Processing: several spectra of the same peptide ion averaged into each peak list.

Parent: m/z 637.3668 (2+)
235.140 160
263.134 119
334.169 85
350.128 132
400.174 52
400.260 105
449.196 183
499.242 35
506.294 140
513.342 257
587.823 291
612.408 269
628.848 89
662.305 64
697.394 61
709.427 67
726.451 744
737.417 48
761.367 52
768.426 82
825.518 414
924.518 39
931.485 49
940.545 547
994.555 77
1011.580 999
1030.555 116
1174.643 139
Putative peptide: VYADVNVLRPK
Assignment confidence: 99%
PTMs: none
Intensity explained: 94%
Source protein: Casein kinase II subunit alpha (ACK2, P28523)
Position in protein: 6-16
Taxon: Zea mays
Order taken from the database: P10-K11
Interpreted peaks:
a2	235.14
b2	263.13
b3	334.17
YAD internal	350.13
ADVN internal	400.17
y3	400.26
b4	449.20
y9^2+	506.29
y4	513.34
y10^2+	587.82
y5	612.41
parent-NH3^2+	628.85
b6	662.31
y6-NH3	709.43
y6	726.45
b7	761.37
y7	825.52
y8	940.55
y9-NH3	994.56
y9	1011.58
b9	1030.56
y10	1174.64

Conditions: Origin (species): Zea mays. Spectra were acquired by CID fragmentation.